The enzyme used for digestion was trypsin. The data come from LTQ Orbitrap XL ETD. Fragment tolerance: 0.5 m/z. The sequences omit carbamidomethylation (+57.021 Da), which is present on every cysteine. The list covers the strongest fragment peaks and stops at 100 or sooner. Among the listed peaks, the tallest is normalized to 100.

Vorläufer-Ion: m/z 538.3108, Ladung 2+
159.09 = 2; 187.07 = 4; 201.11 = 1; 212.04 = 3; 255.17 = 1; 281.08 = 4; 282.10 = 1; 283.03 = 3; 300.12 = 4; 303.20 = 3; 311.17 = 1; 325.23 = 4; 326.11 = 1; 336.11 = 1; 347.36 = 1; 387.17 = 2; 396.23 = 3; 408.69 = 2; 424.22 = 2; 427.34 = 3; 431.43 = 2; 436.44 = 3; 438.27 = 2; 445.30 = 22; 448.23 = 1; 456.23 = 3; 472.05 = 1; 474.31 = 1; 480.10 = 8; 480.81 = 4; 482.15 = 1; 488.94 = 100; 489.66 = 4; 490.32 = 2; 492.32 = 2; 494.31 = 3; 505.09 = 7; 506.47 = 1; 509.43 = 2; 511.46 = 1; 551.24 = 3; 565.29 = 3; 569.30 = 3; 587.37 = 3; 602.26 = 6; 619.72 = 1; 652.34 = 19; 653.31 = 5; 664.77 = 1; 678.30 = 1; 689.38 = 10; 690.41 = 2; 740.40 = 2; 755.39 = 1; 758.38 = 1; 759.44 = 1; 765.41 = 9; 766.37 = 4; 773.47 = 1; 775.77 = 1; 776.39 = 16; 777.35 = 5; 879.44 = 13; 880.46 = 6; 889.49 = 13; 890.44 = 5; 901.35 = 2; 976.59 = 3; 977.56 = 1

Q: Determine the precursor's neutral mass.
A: 1074.607 Da = 2 × (m/z − 1.00728).

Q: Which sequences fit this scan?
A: VPNLSAFSLK
Probability correct: 99%
Next best: n/a

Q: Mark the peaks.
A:
  396.23 a4
  424.22 b4
  488.94 y9++
  494.31 y4
  652.34 y6
  653.31 y6 isotope
  765.41 y7
  766.37 y7 isotope
  879.44 y8
  880.46 y8 isotope
  976.59 y9
  977.56 y9 isotope

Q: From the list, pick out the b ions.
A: b4.